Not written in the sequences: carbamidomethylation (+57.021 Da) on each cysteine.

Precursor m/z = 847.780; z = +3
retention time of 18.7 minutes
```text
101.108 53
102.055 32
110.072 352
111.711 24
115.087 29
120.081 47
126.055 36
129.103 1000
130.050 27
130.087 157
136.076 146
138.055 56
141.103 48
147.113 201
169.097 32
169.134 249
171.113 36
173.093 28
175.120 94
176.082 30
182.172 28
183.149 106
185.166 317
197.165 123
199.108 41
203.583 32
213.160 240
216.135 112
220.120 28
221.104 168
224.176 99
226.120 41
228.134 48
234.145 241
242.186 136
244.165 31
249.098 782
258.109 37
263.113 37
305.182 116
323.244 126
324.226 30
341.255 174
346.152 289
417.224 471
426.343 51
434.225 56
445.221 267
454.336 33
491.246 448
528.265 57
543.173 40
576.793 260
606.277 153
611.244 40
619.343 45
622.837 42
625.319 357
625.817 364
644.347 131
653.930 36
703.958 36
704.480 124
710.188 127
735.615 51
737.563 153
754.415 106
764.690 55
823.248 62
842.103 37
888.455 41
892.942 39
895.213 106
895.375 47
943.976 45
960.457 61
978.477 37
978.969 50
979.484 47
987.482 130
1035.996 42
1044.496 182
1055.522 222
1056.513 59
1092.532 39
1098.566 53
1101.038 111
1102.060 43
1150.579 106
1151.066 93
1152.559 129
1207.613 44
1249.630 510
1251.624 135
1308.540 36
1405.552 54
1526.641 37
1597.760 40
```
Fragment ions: y1+ (147.113) | y2+ (234.145) | y3+ (305.182) | y4+ (434.225) | y5+ (491.246) | y6+ (606.277) | y10+ (960.457) | y12++ (622.837) | y20++ (987.482) | y21++ (1044.496) | y22++ (1101.038) | y23++ (1150.579) | b2+ (242.186) | b3+ (341.255) | b4+ (454.336) | y1-H2O+ (129.103) | y1-NH3+ (130.087) | y2-H2O+ (216.135) | y20-H2O++ (978.477) | y20-NH3++ (978.969) | y21-NH3++ (1035.996) | y22-NH3++ (1092.532) | b2-H2O+ (224.176) | b3-H2O+ (323.244) | b3-NH3+ (324.226) | a1+ (101.108) | a4+ (426.343) | parent-NH3+++ (842.103) | internal GAV (228.134) | internal GEA (258.109) | imm(E) (102.055)
Possible peptides:
* KLVINSGNGAVEDRKPSGLN[Deamidated]GEASK (prob. 99%)
Modified residues: deamidation on N20 | Molecular formula: C106H181N33O39 | Theoretical neutral mass: 2540.3194 Da | Intensity explained: 34% | From protein: CD44 antigen (CD44, P16070) | Observed mass: 2540.318 Da

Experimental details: The sample originates from Homo sapiens. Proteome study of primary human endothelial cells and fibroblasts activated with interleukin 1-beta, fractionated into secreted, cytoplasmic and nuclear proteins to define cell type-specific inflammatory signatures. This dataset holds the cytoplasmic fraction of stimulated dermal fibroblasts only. Digestion protease: trypsin. Spectra were acquired by HCD fragmentation.